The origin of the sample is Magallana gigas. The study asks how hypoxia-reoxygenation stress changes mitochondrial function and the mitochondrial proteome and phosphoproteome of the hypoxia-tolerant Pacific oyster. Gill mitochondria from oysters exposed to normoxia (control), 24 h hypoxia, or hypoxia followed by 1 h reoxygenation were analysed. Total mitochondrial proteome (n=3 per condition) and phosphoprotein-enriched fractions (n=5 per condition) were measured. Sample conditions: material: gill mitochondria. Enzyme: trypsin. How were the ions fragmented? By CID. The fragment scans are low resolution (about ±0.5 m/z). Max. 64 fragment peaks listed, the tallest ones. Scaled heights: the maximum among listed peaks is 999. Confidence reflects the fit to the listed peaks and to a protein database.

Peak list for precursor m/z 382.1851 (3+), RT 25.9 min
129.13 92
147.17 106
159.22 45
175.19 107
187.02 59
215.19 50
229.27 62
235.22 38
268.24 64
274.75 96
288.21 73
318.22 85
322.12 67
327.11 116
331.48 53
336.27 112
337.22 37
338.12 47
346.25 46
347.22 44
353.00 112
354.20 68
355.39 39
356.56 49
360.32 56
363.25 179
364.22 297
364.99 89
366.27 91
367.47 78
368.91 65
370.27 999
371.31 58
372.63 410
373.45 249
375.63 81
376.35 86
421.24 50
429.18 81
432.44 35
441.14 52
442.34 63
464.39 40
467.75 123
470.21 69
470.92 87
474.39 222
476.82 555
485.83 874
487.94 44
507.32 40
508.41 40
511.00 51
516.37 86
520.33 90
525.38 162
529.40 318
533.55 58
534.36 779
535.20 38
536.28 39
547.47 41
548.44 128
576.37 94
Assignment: SSEHTEWIR
Probability correct: 99%
Precursor error: +2.3 ppm
Bond coverage: 4 of 8
Source protein: Receptor-type tyrosine-protein phosphatase N2 (CGI_10022110, K1RD42)
Residues whose order the peaks leave open: S2-H4, T5-E6, I8-R9
Annotated peaks: 288.21 y2 +IR, 474.39 y3 +W, 353.00 y5++ +TE, 529.40 y8++ +SEH, 441.14 b4, 336.27 b6++ +TE, 429.18 b7++ +W, 147.17 a2, 175.19 y1 or b2, 476.82 b8-H2O++ or y7-H2O++, 485.83 y7++ or b8++, 376.35 prec-H2O+++, 159.22 W immonium